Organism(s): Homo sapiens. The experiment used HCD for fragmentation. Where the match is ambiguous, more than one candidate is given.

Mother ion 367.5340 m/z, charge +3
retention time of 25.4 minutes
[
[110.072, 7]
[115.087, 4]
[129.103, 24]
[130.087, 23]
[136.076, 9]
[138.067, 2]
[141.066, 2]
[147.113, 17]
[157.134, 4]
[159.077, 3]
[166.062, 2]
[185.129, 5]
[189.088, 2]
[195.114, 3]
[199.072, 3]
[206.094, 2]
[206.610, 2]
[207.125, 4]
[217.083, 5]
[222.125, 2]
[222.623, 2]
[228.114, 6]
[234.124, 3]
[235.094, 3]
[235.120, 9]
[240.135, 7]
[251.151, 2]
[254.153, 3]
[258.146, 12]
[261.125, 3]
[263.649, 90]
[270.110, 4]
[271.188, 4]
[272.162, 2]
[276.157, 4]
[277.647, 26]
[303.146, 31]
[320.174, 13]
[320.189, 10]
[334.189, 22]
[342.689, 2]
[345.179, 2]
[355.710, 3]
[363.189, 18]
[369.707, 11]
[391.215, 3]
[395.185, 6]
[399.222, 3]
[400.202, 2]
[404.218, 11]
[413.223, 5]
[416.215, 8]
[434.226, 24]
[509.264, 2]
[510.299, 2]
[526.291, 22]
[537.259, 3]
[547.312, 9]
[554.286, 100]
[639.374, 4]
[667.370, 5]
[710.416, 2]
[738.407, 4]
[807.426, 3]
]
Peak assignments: imm H = 110.072, y1-H2O = 129.103, y1-NH3 = 130.087, imm Y = 136.076, int. AS-H2O = 141.066, y1 = 147.113, int. LA-CO = 157.134, int. AS = 159.077, int. LA = 185.129, int. SE-CO = 189.088, int. SE-H2O = 199.072, int. PH-CO = 207.125, int. SE = 217.083, int. PH = 235.120, int. HL = 251.151, int. LAS-H2O = 254.153, y2-H2O = 258.146, int. LAS = 272.162, y2 = 276.157, b4^2 = 277.647, b2-NH3 = 303.146, b2 = 320.174, b5^2 = 334.189, y6^2 = 342.689, y3-H2O = 345.179, y3 = 363.189, b6^2 = 369.707, y7^2 = 391.215, b3-NH3 = 400.202, b7-H2O^2 = 404.218, b7^2 = 413.223, y4-H2O = 416.215, y4 = 434.226, a4 = 526.291, b4-NH3 = 537.259, y5 = 547.312, b4 = 554.286, a5 = 639.374, b5 = 667.370, a6 = 710.416, b6 = 738.407, b7-H2O = 807.426
Proposed peptides:
1. YRPHLASEK (0.99)
PTMs: none
Formula: C49H77N15O14
Precursor error: +2.5 ppm
Bond coverage: 7 of 8
From protein: Tyrosine-protein kinase BTK (BTK, Q06187)
Position in protein: 617-625